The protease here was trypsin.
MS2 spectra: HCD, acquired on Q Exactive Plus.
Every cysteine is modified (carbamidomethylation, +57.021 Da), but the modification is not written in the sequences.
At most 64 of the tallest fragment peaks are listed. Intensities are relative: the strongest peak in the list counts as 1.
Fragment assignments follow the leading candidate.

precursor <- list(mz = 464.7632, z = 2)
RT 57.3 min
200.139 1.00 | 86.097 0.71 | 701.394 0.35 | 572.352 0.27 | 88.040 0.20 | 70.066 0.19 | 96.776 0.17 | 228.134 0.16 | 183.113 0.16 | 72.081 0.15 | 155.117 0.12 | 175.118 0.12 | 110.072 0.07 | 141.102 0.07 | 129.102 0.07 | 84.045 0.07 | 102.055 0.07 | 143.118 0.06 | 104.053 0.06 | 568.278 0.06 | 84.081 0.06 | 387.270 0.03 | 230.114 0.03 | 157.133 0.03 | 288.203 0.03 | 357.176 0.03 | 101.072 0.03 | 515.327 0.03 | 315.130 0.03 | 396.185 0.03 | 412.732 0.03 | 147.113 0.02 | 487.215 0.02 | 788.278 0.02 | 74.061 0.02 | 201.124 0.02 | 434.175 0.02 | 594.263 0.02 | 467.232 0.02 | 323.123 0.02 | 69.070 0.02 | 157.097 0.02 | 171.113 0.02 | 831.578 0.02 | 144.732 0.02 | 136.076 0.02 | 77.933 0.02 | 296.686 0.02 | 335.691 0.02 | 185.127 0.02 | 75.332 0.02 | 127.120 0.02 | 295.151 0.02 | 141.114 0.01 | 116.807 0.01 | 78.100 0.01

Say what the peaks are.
[(175.12, "y1 +R"), (288.20, "y2 +I"), (387.27, "y3 +V"), (515.33, "y4 +Q"), (572.35, "y5 +G"), (701.39, "y6 +E"), (228.13, "b2 +NI"), (357.18, "b3 +E"), (396.19, "b4-H2O"), (200.14, "a2"), (315.13, "internal EGQ"), (72.08, "imm V"), (84.05, "imm E-H2O"), (86.10, "imm L/I"), (101.07, "imm Q"), (102.06, "imm E")]

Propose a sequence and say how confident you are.
NIEGQVIR
Probability correct: 99%

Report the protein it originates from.
Putative transposon gamma-delta 80.3 kDa protein (tnpX, Q00042, Escherichia coli), residues 260 to 267.

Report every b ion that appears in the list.
b2 and b3.